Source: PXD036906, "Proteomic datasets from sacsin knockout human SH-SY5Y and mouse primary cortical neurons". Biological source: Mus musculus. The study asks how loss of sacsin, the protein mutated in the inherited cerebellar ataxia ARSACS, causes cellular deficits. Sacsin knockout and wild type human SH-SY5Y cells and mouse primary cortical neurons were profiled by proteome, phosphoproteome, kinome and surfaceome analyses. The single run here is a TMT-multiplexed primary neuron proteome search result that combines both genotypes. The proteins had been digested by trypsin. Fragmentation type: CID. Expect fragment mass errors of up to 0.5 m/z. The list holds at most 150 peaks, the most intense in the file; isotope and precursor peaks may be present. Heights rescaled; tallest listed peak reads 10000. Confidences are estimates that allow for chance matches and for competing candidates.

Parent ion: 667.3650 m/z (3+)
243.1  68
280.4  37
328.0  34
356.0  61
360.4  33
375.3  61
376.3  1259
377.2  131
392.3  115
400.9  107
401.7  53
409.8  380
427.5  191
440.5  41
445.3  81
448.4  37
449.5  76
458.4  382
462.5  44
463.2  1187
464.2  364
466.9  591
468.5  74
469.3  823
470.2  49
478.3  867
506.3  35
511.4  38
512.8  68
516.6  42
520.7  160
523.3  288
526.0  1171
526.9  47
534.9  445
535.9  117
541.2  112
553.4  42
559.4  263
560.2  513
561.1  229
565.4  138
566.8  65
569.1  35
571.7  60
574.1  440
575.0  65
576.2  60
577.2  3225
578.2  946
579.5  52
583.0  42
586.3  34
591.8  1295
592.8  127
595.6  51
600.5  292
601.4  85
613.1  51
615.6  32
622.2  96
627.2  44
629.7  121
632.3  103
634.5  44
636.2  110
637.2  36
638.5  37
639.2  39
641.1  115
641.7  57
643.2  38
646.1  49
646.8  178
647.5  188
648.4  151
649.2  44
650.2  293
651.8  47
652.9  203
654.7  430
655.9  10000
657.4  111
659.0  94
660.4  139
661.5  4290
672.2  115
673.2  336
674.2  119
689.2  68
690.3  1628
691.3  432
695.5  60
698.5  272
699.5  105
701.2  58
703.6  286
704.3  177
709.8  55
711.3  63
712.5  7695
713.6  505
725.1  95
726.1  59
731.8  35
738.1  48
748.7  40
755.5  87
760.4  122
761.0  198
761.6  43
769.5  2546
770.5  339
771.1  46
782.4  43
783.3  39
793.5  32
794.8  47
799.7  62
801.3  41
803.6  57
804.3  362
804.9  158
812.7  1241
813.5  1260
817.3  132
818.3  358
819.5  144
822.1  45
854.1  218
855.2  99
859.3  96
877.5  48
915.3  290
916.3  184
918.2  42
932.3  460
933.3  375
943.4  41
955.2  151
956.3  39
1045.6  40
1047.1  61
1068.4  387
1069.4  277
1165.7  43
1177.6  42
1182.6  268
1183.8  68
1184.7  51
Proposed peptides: {"[+229.1629]-HSEAAETLNQLNSK[+229.1629]": 0.99}
Elemental formula: C79[13C]8H144N22[15N]2O29 | Share of listed intensity explained: 76% | Bond coverage: 8 of 13 | Species: Mus musculus
Assignments:
b10^2+: 655.9
b11^2+: 712.5
precursor-H2O^3+: 661.5
y3: 577.2
b12^2+: 769.5
y4: 690.3
b9^2+: 591.8
y1: 376.3
b13^2+: 812.7
y2: 463.2
b8-H2O^2+: 526.0
y3 isotope: 578.2
b7^2+: 478.3
b7-H2O^2+: 469.3
y6^2+: 466.9
y3-NH3: 560.2
y6: 932.3
b8^2+: 534.9
y8^2+: 574.1
y4 isotope: 691.3
b8: 1068.4
y5^2+: 409.8
y2 isotope: 464.2
y5: 818.3
y7^2+: 523.3
b8 isotope: 1069.4
b9: 1182.6
y3-H2O: 559.4
y3-NH3 isotope: 561.1
y5 isotope: 819.5
y1 isotope: 377.2
b9 isotope: 1183.8